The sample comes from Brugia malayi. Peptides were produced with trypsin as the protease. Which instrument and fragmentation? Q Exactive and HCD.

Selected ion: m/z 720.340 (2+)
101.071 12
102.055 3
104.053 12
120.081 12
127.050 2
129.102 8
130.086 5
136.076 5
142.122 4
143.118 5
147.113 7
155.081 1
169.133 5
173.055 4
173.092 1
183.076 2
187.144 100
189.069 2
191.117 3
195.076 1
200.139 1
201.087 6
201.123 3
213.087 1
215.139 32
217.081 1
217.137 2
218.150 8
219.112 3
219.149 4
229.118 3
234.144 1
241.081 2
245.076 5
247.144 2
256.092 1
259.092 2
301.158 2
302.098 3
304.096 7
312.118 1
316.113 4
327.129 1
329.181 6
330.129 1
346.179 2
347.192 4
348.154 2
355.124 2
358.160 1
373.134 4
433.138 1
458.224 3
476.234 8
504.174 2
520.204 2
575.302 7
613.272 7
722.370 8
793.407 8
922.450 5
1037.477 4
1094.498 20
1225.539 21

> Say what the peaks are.
147.11 y1+ | 218.15 y2+ | 347.19 y3+ | 476.23 y4+ | 575.30 y5+ | 722.37 y6+ | 793.41 y7+ | 922.45 y8+ | 1037.48 y9+ | 1094.50 y10+ | 1225.54 y11+ | 613.27 y11++ | 215.14 b2+ | 346.18 b3+ | 129.10 y1-H2O+ | 130.09 y1-NH3+ | 200.14 y2-H2O+ | 201.12 y2-NH3+ | 329.18 y3-H2O+ | 458.22 y4-H2O+ | 187.14 a2+ | 173.06 GD internal | 173.09 EA-CO internal | 183.08 EA-H2O internal | 189.07 MG internal | 191.12 AF-CO internal | 201.09 EA internal | 217.08 DE-CO internal | 219.11 AF internal | 219.15 FV-CO internal | 229.12 VE internal | 241.08 EE-H2O internal | 245.08 DE internal | 247.14 FV internal | 259.09 EE internal | 302.10 GDE internal | 304.10 MGD internal | 312.12 EEA-H2O internal | 316.11 DEA internal | 330.13 EEA internal | 348.15 EAF internal | 358.16 VEE internal | 373.13 GDEA internal | 433.14 MGDE internal | 102.06 Imm-E | 104.05 Imm-M | 120.08 Imm-F

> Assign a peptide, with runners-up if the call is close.
#1 TLMGDEAFVEEAK, 99%

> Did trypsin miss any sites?
Zero missed sites.

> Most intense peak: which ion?
m/z 187.144 is labelled a2+, which refers to the first 2 residues (TL), charge 1+, minus CO.

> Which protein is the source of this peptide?
Gamma-glutamyl transpeptidase (O97392), residues 344 to 356 (shared; other genes: 1).